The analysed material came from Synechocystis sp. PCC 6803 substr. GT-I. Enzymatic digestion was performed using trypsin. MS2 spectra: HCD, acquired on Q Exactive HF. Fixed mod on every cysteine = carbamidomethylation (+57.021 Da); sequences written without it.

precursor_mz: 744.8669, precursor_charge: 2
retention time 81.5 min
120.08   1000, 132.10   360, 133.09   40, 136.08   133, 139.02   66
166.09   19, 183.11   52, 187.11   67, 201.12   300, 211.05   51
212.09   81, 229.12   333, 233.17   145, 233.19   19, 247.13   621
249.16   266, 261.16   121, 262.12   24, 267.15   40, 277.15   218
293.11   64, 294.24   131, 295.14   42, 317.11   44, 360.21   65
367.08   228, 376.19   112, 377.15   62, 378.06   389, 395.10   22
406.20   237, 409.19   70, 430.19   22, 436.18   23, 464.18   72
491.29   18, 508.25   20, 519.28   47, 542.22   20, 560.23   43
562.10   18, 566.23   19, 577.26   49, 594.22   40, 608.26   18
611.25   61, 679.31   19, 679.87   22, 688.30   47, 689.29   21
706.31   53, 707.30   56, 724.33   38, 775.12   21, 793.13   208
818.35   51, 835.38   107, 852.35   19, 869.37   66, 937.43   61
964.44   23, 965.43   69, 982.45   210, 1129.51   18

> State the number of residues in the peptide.
The peptide is 12 residues long.

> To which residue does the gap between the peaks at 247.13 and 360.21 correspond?
Here the gap is 113.08, a match for leucine or isoleucine (L/I) with its residue mass of 113.08.

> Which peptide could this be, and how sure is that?
IYELSDNFFLDL (0.99)

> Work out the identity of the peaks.
y1	132.10
y2	247.13
y3	360.21
b2	277.15
b3	406.20
b4	519.28
b7	835.38
b8	982.45
b9	1129.51
y2-H2O	229.12
b7-NH3	818.35
b8-H2O	964.44
b8-NH3	965.43
a2	249.16
a4	491.29
int LS-H2O	183.11
int LS	201.12
int FL-CO	233.17
int FL	261.16
int NF	262.12
int FF-CO	267.15
int YE	293.11
int FF	295.14
int SDN	317.11
int FLD	376.19
int DNF	377.15
int NFF	409.19
int LSDN	430.19
int SDNF	464.18
imm. F	120.08
imm. Y	136.08

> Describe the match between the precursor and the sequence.
The calculated value is m/z 744.8665, and the resulting error is +0.6 ppm.

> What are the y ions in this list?
y1, y2 and y3.

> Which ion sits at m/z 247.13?
The peak at m/z 247.13 belongs to y2, i.e. the last 2 residues (DL), charge 1+.

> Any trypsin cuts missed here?
No, none.